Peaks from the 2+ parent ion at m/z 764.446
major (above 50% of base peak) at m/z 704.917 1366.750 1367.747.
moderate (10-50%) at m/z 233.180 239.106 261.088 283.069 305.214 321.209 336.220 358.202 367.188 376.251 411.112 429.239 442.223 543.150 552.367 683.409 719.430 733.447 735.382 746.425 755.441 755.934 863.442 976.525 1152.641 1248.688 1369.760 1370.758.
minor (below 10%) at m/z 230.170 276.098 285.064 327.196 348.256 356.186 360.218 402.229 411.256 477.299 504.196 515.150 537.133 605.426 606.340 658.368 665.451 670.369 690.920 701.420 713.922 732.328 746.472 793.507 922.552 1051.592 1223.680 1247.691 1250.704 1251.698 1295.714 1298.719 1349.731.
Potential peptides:
* [+304.2071]-ATEEQLK[+304.2071]T 0.99
Formula: C54[13C]14H116N12[15N]4O22 | Theoretical neutral mass: 1526.8801 Da | Bonds covered: 7 of 7 | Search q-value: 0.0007 | Precursor neutral mass: 1526.877 Da | Order not shown by the fragments: none
Assignments: b7 2+ (704.917), b6 (976.525), prec-H2O 2+ (755.441), b1 (376.251), b5 (863.442), y2 (552.367), y7 (1152.641), whole tag (305.214), b4 (735.382), prec-NH3 2+ (755.934), y3 (665.451), y5 (922.552), b3 (606.340), a1 (348.256), y4 (793.507), b2 (477.299), y6 (1051.592)

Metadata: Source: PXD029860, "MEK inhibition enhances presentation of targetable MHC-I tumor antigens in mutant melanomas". Sample origin: Homo sapiens. The sample: strain: IPC-298; material: melanoma cells. Enzymatic digestion was performed using trypsin. Fragmentation by HCD; spectra measured on Orbitrap Exploris 480.